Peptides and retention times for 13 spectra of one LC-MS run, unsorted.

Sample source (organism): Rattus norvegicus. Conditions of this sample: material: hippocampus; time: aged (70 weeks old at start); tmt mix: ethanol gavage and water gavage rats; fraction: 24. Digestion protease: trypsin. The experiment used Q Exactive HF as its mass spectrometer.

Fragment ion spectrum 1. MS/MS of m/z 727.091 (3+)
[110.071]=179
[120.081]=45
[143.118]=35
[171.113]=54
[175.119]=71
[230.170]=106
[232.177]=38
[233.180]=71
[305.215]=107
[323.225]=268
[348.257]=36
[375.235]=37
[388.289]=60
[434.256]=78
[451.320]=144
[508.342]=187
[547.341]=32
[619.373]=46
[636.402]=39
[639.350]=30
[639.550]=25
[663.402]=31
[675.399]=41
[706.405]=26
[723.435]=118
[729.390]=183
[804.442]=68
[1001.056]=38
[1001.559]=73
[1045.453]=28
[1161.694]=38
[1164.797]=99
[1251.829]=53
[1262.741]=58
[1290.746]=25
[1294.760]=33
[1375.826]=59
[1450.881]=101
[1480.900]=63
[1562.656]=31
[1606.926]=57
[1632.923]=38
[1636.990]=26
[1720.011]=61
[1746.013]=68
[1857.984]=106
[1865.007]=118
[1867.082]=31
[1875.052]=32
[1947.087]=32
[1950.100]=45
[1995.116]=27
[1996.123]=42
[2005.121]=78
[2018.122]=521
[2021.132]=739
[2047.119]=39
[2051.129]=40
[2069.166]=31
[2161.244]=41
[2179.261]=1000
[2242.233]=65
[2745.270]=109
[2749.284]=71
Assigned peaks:
- y1, 175.119
- y3, 375.235
- y6, 729.390
- y7, 1161.694
- y8, 1262.741
- y9, 1375.826
- y11, 1632.923
- y12, 1746.013
- b1, 434.256
- b2, 547.341
- b3, 675.399
- b4, 804.442
- b7, 1450.881
- b6-NH3, 1001.559
- precursor, 2179.261
- whole tag, 305.215
Likeliest peptide: (tmtpro)-ELQELTK(tmtpro)PQELSR
Chance of being right: 99%
Elution time: 57.0 minutes

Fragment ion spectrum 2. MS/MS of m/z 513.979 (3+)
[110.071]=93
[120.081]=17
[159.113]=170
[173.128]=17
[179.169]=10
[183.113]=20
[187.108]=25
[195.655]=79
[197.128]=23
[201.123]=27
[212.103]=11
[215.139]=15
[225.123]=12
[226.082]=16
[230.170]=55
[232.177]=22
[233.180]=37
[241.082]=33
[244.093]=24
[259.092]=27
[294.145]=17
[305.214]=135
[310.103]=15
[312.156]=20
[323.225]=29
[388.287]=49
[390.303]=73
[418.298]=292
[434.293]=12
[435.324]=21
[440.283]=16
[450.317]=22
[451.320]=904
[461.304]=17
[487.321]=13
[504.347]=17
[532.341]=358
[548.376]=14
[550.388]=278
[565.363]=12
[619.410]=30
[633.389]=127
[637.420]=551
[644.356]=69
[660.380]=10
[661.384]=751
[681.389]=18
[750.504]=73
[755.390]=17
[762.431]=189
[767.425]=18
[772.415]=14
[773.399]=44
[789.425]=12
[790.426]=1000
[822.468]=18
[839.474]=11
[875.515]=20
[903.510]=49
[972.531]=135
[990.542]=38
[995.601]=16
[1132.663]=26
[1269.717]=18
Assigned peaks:
- y1, 451.320
- y2, 550.388
- y3, 637.420
- y4, 750.504
- b1, 418.298
- b2, 532.341
- b3, 661.384
- b4, 790.426
- b5, 903.510
- b6, 990.542
- y1-NH3, 434.293
- y3-H2O, 619.410
- b3-NH3, 644.356
- b4-H2O, 772.415
- b4-NH3, 773.399
- b6-H2O, 972.531
- a1, 390.303
- a2, 504.347
- a3, 633.389
- a4, 762.431
- a5, 875.515
- int SV-CO, 159.113
- int IS-CO, 173.128
- int IS-H2O, 183.113
- int SV, 187.108
- int IS, 201.123
- int NE-H2O, 226.082
- int EE-H2O, 241.082
- int NE, 244.093
- int EE, 259.092
- whole tag, 305.214
Likeliest peptide: (tmtpro)-INEEISVK(tmtpro)
Chance of being right: 99%
Elution time: 58.4 minutes

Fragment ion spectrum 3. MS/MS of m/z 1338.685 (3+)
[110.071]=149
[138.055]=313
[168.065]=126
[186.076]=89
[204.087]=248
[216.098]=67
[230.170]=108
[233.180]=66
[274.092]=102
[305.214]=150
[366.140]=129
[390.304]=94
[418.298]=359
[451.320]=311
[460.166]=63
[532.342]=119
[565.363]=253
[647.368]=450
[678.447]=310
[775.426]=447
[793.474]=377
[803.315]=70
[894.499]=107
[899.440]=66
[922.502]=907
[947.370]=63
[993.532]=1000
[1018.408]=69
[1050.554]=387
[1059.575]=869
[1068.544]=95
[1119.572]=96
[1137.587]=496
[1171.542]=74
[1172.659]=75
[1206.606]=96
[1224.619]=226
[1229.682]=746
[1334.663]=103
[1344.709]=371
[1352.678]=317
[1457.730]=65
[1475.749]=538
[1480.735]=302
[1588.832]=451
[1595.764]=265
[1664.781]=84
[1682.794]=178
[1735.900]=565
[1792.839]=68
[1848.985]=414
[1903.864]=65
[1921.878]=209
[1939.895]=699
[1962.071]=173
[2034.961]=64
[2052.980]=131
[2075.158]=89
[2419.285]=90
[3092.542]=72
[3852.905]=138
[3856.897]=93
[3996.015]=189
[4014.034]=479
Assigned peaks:
- y1, 451.320
- y2, 565.363
- y3, 678.447
- y4, 793.474
- y6, 1059.575
- y7, 1172.659
- y8, 1229.682
- y9, 1344.709
- y10, 1475.749
- y11, 1588.832
- y12, 1735.900
- y13, 1848.985
- y14, 1962.071
- y15, 2075.158
- y18, 2419.285
- b1, 418.298
- b2, 532.342
- b3, 647.368
- b4, 775.426
- b5, 922.502
- b6, 993.532
- b7, 1050.554
- b8, 1137.587
- b9, 1224.619
- b10, 1352.678
- b11, 1480.735
- b12, 1595.764
- b13, 1682.794
- b15, 1939.895
- b16, 2052.980
- b25, 3092.542
- y10-H2O, 1457.730
- b8-H2O, 1119.572
- b9-H2O, 1206.606
- b10-H2O, 1334.663
- b13-H2O, 1664.781
- b14-H2O, 1792.839
- b15-H2O, 1921.878
- b16-H2O, 2034.961
- a1, 390.304
- a5, 894.499
- precursor, 4014.034
- int SQ, 216.098
- int DSQE, 460.166
- immonium H, 110.071
- whole tag, 305.214
Likeliest peptide: (tmtpro)-INDQFAGSSQQDSQELLLFLMDGLHEDLNK(tmtpro)
Chance of being right: 99%
Elution time: 103.8 minutes

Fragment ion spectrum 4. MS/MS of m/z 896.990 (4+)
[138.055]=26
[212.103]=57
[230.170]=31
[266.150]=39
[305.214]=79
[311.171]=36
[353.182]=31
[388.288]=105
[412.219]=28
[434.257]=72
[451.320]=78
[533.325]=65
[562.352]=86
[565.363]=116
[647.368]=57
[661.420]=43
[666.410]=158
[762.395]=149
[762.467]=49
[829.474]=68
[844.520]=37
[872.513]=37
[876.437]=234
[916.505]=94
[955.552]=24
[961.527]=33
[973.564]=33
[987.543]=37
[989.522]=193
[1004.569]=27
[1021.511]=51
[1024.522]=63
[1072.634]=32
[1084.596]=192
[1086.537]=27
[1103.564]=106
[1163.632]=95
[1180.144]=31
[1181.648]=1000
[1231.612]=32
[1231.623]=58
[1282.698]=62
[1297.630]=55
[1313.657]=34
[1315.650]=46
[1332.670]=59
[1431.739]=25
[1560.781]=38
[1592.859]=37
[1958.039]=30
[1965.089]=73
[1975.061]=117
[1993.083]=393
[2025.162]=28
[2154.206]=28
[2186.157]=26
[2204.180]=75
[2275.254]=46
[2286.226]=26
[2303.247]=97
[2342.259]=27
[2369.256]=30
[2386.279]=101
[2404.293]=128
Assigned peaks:
- y1, 451.320
- y2, 565.363
- y3, 666.410
- y4, 829.474
- y5, 916.505
- y6, 987.543
- y7, 1084.596
- y8, 1181.648
- y9, 1282.698
- y12, 1592.859
- y13, 2025.162
- y14, 2154.206
- b1, 434.257
- b2, 533.325
- b3, 647.368
- b4, 762.395
- b5, 876.437
- b6, 989.522
- b7, 1103.564
- b8, 1231.623
- b9, 1332.670
- b10, 1431.739
- b11, 1560.781
- b12, 1993.083
- b14, 2204.180
- b15, 2303.247
- b16, 2404.293
- y8-H2O, 1163.632
- y13-NH3++, 1004.569
- b7-NH3, 1086.537
- b9-NH3, 1315.650
- b12-H2O, 1975.061
- b14-H2O, 2186.157
- b15-NH3, 2286.226
- b16-H2O, 2386.279
- a6, 961.527
- a12, 1965.089
- a15, 2275.254
- int PN, 212.103
- int PPA, 266.150
- int PNV, 311.171
- int PPAS, 353.182
- int PNVT, 412.219
- int EK(tmtpro), 562.352
- int VEK(tmtpro), 661.420
- int TVEK(tmtpro), 762.467
- whole tag, 305.214
Likeliest peptide: (tmtpro)-EVNDNLNQTVEK(tmtpro)PNVTPPASYTNK(tmtpro)
Chance of being right: 99%
Elution time: 60.7 minutes

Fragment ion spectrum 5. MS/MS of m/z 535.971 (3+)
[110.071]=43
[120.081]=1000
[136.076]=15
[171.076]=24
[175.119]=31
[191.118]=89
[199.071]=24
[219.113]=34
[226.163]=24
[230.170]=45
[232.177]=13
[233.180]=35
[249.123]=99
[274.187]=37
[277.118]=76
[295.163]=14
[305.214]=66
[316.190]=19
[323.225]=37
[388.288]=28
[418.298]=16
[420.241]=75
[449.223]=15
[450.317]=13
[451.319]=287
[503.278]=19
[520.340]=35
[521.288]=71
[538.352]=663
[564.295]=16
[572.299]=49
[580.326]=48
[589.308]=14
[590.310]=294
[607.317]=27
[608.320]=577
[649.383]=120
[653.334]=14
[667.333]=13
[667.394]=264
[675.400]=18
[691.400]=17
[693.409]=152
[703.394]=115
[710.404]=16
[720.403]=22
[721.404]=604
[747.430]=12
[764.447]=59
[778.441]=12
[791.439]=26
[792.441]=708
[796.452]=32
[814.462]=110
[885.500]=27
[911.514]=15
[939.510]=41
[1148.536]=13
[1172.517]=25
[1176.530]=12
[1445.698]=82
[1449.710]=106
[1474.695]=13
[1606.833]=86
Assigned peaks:
- y1, 451.319
- y1++, 226.163
- y2, 538.352
- y3, 667.394
- y4, 814.462
- y5, 885.500
- b1, 420.241
- b2, 521.288
- b3, 608.320
- b4, 721.404
- b5, 792.441
- b6, 939.510
- y2-H2O, 520.340
- y3-H2O, 649.383
- y4-H2O, 796.452
- b2-H2O, 503.278
- b3-H2O, 590.310
- b4-H2O, 703.394
- a3, 580.326
- a4, 693.409
- a5, 764.447
- a6, 911.514
- int AF-CO, 191.118
- int AF, 219.113
- int FE-CO, 249.123
- int FE, 277.118
- immonium F, 120.081
- whole tag, 305.214
Likeliest peptide: (tmtpro)-DTSLAFESK(tmtpro)
Chance of being right: 99%
Elution time: 57.3 minutes

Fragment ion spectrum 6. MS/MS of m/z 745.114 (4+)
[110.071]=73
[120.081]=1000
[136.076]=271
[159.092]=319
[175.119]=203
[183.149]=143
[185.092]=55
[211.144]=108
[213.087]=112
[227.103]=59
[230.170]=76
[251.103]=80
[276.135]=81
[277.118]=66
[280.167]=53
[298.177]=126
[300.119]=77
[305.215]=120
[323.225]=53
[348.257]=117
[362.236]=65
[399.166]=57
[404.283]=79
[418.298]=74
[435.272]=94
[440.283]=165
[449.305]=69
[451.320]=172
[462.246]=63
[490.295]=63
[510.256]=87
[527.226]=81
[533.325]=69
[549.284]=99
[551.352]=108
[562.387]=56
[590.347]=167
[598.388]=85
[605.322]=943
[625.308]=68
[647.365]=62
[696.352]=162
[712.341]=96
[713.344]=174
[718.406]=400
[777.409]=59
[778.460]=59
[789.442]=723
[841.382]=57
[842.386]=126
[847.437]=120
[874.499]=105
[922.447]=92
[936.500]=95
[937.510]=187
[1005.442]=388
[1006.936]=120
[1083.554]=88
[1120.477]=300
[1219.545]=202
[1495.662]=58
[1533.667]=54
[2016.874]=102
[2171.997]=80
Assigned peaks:
- y1, 175.119
- y3, 462.246
- y4, 625.308
- y5, 712.341
- y6, 841.382
- b1, 362.236
- b2, 490.295
- b3, 605.322
- b4, 718.406
- b5, 789.442
- int PL-CO, 183.149
- int SP, 185.092
- int PL, 211.144
- int PD, 213.087
- int SY, 251.103
- int PLS-H2O, 280.167
- int PLS, 298.177
- int SPD, 300.119
- int PDW, 399.166
- int PLSPD, 510.256
- int PDWQ, 527.226
- immonium F, 120.081
- immonium Y, 136.076
- immonium W, 159.092
- whole tag, 305.215
Likeliest peptide: (tmtpro)-GQDLAFPLSPDWQVDYESYTWR
Chance of being right: 99%
Elution time: 99.4 minutes

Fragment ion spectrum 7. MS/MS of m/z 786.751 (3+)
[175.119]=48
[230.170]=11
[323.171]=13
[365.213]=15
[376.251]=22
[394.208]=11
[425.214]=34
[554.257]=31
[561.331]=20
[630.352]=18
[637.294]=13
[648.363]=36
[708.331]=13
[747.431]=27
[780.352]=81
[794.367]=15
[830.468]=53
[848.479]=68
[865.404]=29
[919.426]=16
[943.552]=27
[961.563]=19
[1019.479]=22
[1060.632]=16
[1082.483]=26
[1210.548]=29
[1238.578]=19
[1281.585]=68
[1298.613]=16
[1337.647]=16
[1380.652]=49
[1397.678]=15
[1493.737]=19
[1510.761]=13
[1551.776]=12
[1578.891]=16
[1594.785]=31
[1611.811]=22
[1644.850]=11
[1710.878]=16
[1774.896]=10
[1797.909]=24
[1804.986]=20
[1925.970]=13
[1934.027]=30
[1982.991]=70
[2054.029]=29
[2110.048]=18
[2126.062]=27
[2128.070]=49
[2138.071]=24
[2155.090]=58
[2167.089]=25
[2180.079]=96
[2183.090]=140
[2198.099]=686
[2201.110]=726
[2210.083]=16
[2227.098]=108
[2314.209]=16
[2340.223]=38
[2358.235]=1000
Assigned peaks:
- y1, 175.119
- y3, 425.214
- y4, 554.257
- y6, 780.352
- y10, 1298.613
- y11, 1397.678
- y12, 1510.761
- y13, 1611.811
- y14, 1710.878
- y15, 1797.909
- y16, 1925.970
- y17, 1982.991
- b1, 376.251
- b3, 561.331
- b4, 648.363
- b5, 747.431
- b6, 848.479
- b7, 961.563
- b8, 1060.632
- b12, 1578.891
- b14, 1804.986
- b15, 1934.027
- y7-NH3, 919.426
- y8-NH3, 1082.483
- y9-NH3, 1210.548
- y10-NH3, 1281.585
- y11-NH3, 1380.652
- y12-NH3, 1493.737
- y13-NH3, 1594.785
- b4-H2O, 630.352
- b6-H2O, 830.468
- b7-H2O, 943.552
- b17-NH3, 2167.089
- precursor, 2358.235
Likeliest peptide: (tmtpro)-AGQSVTIVAQYRPEEYSR
Chance of being right: 99%
Elution time: 51.7 minutes

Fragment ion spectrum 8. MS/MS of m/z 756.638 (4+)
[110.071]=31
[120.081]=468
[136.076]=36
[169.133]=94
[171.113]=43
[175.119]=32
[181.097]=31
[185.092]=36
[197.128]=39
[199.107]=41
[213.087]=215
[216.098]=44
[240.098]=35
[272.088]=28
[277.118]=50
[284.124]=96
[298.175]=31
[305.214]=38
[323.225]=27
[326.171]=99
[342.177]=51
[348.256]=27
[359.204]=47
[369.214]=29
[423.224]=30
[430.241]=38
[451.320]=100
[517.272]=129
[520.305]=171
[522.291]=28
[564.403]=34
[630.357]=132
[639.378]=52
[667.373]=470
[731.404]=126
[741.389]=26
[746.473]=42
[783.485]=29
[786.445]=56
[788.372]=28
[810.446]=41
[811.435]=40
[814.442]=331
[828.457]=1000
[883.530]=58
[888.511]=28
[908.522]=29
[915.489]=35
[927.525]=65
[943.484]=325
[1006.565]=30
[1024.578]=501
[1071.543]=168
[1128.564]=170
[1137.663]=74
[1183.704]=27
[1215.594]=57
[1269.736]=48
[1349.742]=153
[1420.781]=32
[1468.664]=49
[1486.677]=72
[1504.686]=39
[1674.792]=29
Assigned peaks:
- y1, 175.119
- y3, 359.204
- y4, 430.241
- y5, 517.272
- y6, 630.357
- y7, 731.404
- y8, 828.457
- y9, 927.525
- y10, 1024.578
- y11, 1137.663
- y13, 1349.742
- y14, 1420.781
- b2, 520.305
- b3, 667.373
- b4, 814.442
- b5, 943.484
- b6, 1071.543
- b7, 1128.564
- b8, 1215.594
- b11, 1504.686
- b13, 1674.792
- y3-NH3, 342.177
- y8-H2O, 810.446
- y8-NH3, 811.435
- y10-H2O, 1006.565
- b11-H2O, 1486.677
- a3, 639.378
- a4, 786.445
- a5, 915.489
- int PV-CO, 169.133
- int VA, 171.113
- int PT-H2O, 181.097
- int PS, 185.092
- int PV, 197.128
- int PT, 199.107
- int PD, 213.087
- int FE, 277.118
- int APD, 284.124
- int VPT, 298.175
- int PDL, 326.171
- int LSAP, 369.214
- int PDLP, 423.224
- int PDLPV, 522.291
- immonium F, 120.081
- whole tag, 305.214
Likeliest peptide: (tmtpro)-SQFFEQGSSDSVAPDLPVPTLSAPSR
Chance of being right: 99%
Elution time: 90.5 minutes

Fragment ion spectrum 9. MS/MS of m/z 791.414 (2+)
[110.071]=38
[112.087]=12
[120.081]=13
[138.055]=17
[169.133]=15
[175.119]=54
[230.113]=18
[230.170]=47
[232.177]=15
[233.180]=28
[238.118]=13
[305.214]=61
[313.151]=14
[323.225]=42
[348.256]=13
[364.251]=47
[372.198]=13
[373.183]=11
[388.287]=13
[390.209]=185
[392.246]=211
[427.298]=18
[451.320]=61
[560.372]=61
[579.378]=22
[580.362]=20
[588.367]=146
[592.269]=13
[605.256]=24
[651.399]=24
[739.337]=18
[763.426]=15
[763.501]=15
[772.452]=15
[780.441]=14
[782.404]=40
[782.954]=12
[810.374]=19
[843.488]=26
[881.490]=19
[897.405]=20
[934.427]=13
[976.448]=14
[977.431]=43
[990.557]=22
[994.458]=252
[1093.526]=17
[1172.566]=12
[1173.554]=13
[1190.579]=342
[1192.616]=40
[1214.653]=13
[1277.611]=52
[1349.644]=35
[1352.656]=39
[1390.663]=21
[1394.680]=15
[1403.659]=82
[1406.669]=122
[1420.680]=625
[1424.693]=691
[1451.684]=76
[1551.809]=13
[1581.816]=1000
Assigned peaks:
- y1, 175.119
- y3, 390.209
- y5, 592.269
- y6, 739.337
- y7, 810.374
- y8, 897.405
- y9, 994.458
- y10, 1093.526
- y11, 1190.579
- b1, 392.246
- b3, 588.367
- b5, 772.452
- b6, 843.488
- b7, 990.557
- b9, 1192.616
- y3-H2O, 372.198
- y3-NH3, 373.183
- y9-H2O, 976.448
- y9-NH3, 977.431
- y11-H2O, 1172.566
- y11-NH3, 1173.554
- a1, 364.251
- a3, 560.372
- precursor-H2O++, 782.404
- precursor, 1581.816
- int PSAFSD, 605.256
- immonium R-NH3, 112.087
- immonium F, 120.081
- whole tag, 305.214
Likeliest peptide: (tmtpro)-SPVPSAFSDQSR
Chance of being right: 99%
Elution time: 48.7 minutes

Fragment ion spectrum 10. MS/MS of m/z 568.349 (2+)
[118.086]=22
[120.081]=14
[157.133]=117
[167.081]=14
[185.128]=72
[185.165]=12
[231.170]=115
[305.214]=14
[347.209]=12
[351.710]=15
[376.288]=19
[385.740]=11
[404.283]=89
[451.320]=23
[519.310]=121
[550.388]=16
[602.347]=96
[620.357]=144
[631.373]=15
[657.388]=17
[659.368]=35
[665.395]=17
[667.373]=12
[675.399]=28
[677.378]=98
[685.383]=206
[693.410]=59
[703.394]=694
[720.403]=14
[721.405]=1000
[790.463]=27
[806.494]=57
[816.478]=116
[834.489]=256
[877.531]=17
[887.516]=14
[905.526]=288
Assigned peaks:
- y1, 118.086
- y2, 231.170
- b1, 404.283
- b2, 519.310
- b3, 620.357
- b4, 721.405
- b5, 834.489
- b6, 905.526
- b3-H2O, 602.347
- b4-H2O, 703.394
- b5-H2O, 816.478
- b6-H2O, 887.516
- a1, 376.288
- a4, 693.410
- a5, 806.494
- a6, 877.531
- int IA-CO, 157.133
- int IA, 185.128
- whole tag, 305.214
Likeliest peptide: (tmtpro)-VDTTIALV
Chance of being right: 99%
Elution time: 90.7 minutes

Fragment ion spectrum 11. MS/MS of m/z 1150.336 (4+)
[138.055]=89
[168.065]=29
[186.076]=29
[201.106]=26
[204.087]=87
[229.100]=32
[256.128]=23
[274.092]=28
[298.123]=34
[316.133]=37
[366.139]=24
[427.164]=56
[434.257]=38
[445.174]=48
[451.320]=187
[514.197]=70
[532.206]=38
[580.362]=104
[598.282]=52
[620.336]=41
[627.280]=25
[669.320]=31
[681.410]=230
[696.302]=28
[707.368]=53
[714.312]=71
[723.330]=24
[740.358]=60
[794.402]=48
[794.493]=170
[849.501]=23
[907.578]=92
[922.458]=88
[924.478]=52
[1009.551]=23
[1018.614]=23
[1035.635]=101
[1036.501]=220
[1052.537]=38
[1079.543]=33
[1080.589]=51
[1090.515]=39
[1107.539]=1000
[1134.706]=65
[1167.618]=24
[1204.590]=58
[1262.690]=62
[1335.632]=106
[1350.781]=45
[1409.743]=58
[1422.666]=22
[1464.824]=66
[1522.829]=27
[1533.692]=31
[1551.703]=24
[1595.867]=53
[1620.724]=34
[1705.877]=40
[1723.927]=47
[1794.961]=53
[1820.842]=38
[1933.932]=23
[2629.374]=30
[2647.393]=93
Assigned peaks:
- y1, 451.320
- y2, 580.362
- y3, 681.410
- y4, 794.493
- y5, 907.578
- y6, 1035.635
- y7, 1134.706
- y9, 1350.781
- y10, 1464.824
- y11, 1595.867
- y12, 1723.927
- y13, 1794.961
- y22, 2647.393
- b1, 434.257
- b2, 620.336
- b3, 707.368
- b4, 794.402
- b5, 922.458
- b6, 1036.501
- b7, 1107.539
- b8, 1204.590
- b9, 1335.632
- b10, 1422.666
- b11, 1551.703
- y6-NH3, 1018.614
- y22-H2O, 2629.374
- b7-NH3, 1090.515
- b11-H2O, 1533.692
- b12-H2O, 1620.724
- b14-H2O, 1820.842
- b15-H2O, 1933.932
- a7, 1079.543
- int PM-CO, 201.106
- int PM, 229.100
- int PAS, 256.128
- int PMS-H2O, 298.123
- int PMS, 316.133
- int PMSE, 445.174
- int PMSES, 532.206
- int PASLND, 598.282
Likeliest peptide: (tmtpro)-EWSSQNAPMSESLSIPASLNDAALAQMNSEVQLLTEK(tmtpro)
Chance of being right: 99%
Elution time: 104.8 minutes

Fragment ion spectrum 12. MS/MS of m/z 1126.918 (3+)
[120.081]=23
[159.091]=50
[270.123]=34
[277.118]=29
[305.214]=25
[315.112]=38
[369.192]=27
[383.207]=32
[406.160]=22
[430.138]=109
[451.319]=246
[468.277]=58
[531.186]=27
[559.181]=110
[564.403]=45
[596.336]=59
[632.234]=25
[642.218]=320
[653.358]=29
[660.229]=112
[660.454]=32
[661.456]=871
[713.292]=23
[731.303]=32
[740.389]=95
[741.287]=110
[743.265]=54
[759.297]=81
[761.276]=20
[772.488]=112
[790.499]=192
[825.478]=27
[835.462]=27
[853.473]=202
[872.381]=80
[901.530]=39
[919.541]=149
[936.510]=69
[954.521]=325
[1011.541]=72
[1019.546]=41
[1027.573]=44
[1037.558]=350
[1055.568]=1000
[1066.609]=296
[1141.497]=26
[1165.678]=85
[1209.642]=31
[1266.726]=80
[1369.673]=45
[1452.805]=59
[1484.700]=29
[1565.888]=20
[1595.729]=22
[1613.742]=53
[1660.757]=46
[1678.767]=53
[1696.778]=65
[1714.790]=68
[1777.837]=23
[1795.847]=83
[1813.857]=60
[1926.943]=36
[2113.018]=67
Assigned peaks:
- y1, 451.319
- y2, 564.403
- y3, 661.456
- y4, 790.499
- y5, 919.541
- y6, 1066.609
- y7, 1165.678
- y8, 1266.726
- y9, 1452.805
- y10, 1565.888
- b1, 468.277
- b2, 596.336
- b3, 653.358
- b4, 740.389
- b5, 853.473
- b6, 954.521
- b7, 1055.568
- b9, 1209.642
- b10, 1369.673
- b11, 1484.700
- b12, 1613.742
- b13, 1714.790
- b14, 1813.857
- b15, 1926.943
- b16, 2113.018
- y4-H2O, 772.488
- y5-H2O, 901.530
- b5-H2O, 835.462
- b6-H2O, 936.510
- b7-H2O, 1037.558
- b12-H2O, 1595.729
- b13-H2O, 1696.778
- b14-H2O, 1795.847
- a5, 825.478
- a7, 1027.573
- int FE, 277.118
- int PGC(cam), 315.112
- int FEE, 406.160
- int PGC(cam)D, 430.138
- int PGC(cam)DE, 559.181
- int PGC(cam)DET, 660.229
- immonium F, 120.081
- immonium W, 159.091
- whole tag, 305.214
Likeliest peptide: (tmtpro)-YQGSLTTPGC(cam)DETVIWTVFEEPIK(tmtpro)
Chance of being right: 99%
Elution time: 100.7 minutes

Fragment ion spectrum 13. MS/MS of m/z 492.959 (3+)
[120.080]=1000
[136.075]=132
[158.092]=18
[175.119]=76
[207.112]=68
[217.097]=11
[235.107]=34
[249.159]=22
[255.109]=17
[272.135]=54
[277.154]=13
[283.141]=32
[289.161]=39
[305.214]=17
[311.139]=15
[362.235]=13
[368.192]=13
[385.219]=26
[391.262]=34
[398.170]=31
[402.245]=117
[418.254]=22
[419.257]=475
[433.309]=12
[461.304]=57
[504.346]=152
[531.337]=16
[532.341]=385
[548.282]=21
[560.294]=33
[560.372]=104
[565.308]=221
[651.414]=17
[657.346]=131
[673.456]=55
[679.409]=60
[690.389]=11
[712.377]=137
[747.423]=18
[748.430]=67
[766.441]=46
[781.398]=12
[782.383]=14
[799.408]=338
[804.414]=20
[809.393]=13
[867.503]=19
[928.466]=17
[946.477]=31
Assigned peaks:
- y1, 175.119
- y4, 560.294
- y5, 657.346
- y6, 804.414
- b1, 362.235
- b2, 461.304
- b3, 560.372
- b4, 673.456
- y1-NH3, 158.092
- y4-NH3++, 272.135
- a2, 433.309
- immonium F, 120.080
- whole tag, 305.214
Likeliest peptide: (tmtpro)-GVVLFPWQAR
Chance of being right: 99%
Elution time: 86.4 minutes